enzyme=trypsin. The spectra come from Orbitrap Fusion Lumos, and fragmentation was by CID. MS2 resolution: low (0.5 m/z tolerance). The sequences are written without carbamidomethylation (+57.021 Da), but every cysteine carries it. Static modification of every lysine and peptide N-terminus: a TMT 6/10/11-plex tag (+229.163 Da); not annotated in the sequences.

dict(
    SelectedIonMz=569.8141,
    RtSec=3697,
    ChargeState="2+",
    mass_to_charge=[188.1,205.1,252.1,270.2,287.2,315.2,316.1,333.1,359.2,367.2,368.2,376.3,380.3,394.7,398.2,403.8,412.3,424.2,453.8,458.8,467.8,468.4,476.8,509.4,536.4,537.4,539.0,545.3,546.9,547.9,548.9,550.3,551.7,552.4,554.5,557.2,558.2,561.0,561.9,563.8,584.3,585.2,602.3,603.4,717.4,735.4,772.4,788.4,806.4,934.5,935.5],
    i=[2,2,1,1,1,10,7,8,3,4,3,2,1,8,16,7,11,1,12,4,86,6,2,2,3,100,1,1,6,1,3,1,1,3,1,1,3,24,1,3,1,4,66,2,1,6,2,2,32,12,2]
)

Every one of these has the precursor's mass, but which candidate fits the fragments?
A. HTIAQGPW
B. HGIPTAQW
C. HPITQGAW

Result: B, HGIPTAQW.

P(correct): 99%
Identified fragments: y2-H2O at 315.2 | y2 at 333.1 | b1 at 367.2 | b6^2 at 403.8 | b7^2 at 467.8 | b3 at 537.4 | prec-H2O^2 at 561.0 | y5-NH3 at 585.2 | y5 at 602.3 | y5 iso1 at 603.4 | b5 at 735.4 | y7 at 772.4 | b6 at 806.4 | b7 at 934.5 | b7 iso1 at 935.5